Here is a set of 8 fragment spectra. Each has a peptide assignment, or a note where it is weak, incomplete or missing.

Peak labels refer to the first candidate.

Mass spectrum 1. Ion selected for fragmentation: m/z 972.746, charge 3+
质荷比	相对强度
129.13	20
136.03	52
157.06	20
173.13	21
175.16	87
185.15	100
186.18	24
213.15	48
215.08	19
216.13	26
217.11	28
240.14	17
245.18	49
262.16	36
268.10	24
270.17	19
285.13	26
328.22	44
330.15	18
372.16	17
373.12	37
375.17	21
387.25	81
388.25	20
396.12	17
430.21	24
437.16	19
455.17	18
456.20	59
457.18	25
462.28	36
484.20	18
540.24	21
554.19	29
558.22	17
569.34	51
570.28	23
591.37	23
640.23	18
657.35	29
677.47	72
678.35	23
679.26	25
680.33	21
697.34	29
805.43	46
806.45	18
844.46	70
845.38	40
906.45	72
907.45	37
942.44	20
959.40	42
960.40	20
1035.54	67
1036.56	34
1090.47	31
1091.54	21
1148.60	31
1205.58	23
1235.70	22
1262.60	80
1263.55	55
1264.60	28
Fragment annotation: 175.16 y1 +R, 262.16 y2 +S, 375.17 y3 +L, 462.28 y4 +S, 677.47 y6 +SQ, 805.43 y7 +Q, 906.45 y8 +T, 1035.54 y9 +E, 1148.60 y10 +L, 1235.70 y11 +S, 216.13 b2 +SQ, 157.06 y1-H2O, 245.18 y2-NH3, 285.13 b3-H3PO4, 372.16 b4-H3PO4, 558.22 b6-H3PO4, 657.35 b7-H3PO4, 1262.60 b24-H2O++, 678.35 y6 M+1, 806.45 y7 M+1, 907.45 y8 M+1, 1036.56 y9 M+1
Candidate sequences:
#1 SQS[Phospho]SEGVSSLSSS[Phospho]PSNSLETQSQSLSR (prob. 0.15)
#2 SQS[Phospho]SEGVSSLSSSPS[Phospho]NSLETQSQSLSR (prob. 0.10)
#3 SQSS[Phospho]EGVSSLSSS[Phospho]PSNSLETQSQSLSR (prob. 0.05)
#4 SQSSEGVSS[Phospho]LSSS[Phospho]PSNSLETQSQSLSR (prob. 0.05)
The doubt is over which residue is modified.

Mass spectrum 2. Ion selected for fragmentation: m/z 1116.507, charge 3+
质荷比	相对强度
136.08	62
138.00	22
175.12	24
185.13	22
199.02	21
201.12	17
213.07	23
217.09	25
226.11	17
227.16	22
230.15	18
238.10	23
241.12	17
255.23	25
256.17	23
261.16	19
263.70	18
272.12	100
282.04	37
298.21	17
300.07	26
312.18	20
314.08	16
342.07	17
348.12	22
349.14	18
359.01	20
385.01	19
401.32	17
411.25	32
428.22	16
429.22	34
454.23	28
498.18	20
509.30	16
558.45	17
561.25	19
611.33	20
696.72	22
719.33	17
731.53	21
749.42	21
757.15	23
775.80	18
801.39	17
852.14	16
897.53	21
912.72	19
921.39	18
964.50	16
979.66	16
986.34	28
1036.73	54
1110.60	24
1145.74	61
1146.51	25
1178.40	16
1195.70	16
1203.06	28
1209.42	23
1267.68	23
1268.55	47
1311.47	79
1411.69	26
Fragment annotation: 175.12 y1 +R, 272.12 y2 +P, 201.12 y3++ +E, 801.39 y7, 757.15 y13++, 921.39 y16++ +SEL, 986.34 y17++ +E, 1036.73 y18++ +T, 1145.74 y20++ +AF, 1203.06 y21++ +D, 1267.68 y22++ +E, 1311.47 y23++ +S, 1411.69 y25++ +SL, 1209.42 b21++, 300.07 b3-H3PO4, 429.22 b4-H3PO4, 1178.40 b11-H3PO4, 241.12 a2, 401.32 y3 or y7++
Candidate sequences:
#1 S[Phospho]TEESLSEDAFTESELSPIREELLSSEPR (prob. 0.40)
#2 ST[Phospho]EESLSEDAFTESELSPIREELLSSEPR (prob. 0.40)
#3 STEES[Phospho]LSEDAFTESELSPIREELLSSEPR (prob. 0.15)
The doubt is over which residue is modified.

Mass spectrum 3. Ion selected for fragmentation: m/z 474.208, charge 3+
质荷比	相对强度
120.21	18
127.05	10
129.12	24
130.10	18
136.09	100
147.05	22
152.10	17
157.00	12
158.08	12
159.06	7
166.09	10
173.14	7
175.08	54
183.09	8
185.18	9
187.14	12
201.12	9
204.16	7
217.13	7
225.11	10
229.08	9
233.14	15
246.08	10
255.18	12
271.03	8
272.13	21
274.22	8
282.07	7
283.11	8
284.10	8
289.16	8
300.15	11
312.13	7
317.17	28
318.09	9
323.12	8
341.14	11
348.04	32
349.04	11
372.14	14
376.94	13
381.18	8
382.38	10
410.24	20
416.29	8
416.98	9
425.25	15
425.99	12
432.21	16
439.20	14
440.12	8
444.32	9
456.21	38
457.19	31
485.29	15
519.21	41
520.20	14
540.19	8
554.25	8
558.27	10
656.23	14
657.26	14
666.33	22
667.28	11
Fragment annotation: 175.08 y1 +R, 246.08 y2 +A, 317.17 y3 +A, 432.21 y4 +D, 519.21 y5 +S, 666.33 y6 +F, 656.23 b6, 229.08 y2-NH3, 300.15 y3-NH3, 558.27 b6-H3PO4, 120.21 imm(F), 520.20 y5 M+1, 667.28 y6 M+1
Candidate sequences:
#1 KGS[Phospho]SSEVFSDAAR (prob. 0.45)
#2 KGSS[Phospho]SEVFSDAAR (prob. 0.40)
#3 KGSSS[Phospho]EVFSDAAR (prob. 0.15)
The doubt is over which residue is modified.

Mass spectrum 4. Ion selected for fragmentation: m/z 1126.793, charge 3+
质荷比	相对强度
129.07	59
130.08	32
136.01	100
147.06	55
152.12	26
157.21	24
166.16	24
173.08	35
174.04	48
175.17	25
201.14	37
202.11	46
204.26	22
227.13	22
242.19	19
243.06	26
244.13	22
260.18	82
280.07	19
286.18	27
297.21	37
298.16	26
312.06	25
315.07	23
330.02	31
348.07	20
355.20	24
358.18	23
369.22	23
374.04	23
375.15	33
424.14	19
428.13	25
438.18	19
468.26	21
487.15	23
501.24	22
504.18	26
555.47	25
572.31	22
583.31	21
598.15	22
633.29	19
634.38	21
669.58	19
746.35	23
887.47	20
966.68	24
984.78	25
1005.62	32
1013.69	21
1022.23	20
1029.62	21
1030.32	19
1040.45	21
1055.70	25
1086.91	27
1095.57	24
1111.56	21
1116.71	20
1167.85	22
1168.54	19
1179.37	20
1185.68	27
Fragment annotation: no ion series assigned
Candidate sequences: unassigned

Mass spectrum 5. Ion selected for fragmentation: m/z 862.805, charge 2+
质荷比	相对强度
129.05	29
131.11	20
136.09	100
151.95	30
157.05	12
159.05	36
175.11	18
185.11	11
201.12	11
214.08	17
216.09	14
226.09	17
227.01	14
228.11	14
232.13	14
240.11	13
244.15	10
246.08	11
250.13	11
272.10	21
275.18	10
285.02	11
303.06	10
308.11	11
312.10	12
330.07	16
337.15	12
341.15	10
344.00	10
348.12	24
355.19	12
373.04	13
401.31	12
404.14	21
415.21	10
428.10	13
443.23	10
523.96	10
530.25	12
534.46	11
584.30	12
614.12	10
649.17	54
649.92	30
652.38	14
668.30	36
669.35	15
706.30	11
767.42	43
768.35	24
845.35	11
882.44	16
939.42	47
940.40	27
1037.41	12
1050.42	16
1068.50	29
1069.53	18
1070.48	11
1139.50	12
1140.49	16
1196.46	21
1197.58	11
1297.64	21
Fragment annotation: no ion series assigned
Candidate sequences: unidentified

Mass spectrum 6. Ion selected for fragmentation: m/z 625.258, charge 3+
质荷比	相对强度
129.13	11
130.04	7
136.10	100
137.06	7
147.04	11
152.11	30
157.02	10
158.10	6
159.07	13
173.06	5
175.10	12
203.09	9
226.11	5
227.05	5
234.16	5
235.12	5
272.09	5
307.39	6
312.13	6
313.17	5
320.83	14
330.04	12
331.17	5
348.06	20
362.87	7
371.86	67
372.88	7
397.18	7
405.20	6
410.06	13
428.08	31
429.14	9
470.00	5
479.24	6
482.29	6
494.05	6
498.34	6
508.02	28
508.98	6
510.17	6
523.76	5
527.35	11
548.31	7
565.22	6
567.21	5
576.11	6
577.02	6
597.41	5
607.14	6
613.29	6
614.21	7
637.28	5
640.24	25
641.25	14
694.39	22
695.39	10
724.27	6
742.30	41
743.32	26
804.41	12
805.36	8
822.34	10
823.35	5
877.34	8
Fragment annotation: no ion series assigned
Candidate sequences: no reliable match

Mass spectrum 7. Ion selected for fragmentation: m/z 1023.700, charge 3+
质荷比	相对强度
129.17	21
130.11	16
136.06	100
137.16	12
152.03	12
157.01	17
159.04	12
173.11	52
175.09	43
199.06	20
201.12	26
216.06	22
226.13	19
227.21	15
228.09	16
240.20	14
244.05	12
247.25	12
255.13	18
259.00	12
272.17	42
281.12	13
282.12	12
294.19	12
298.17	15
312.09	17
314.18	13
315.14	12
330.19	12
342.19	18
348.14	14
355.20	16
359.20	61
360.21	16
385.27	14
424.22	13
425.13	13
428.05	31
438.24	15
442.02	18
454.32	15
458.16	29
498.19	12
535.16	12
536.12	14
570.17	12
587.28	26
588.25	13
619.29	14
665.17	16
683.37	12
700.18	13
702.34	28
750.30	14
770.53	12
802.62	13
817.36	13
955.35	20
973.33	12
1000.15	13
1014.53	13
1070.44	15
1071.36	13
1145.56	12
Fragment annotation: no ion series assigned
Candidate sequences: unidentified

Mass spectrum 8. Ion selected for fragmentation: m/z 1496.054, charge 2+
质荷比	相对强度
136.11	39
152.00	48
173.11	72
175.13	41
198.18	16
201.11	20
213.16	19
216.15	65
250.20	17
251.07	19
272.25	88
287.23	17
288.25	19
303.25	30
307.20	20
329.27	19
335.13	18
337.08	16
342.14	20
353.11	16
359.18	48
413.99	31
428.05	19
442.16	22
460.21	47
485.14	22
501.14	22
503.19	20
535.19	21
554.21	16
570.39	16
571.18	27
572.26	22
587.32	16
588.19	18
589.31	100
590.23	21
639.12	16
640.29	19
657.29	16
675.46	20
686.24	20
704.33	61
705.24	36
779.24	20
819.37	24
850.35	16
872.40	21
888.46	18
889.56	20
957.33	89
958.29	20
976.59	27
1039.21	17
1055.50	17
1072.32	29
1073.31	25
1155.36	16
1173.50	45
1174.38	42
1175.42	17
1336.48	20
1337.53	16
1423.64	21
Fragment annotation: no ion series assigned
Candidate sequences: unidentified

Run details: Sample organism: Mus musculus. Data were collected on Orbitrap Fusion Lumos. Fragment tolerance: 0.5 m/z.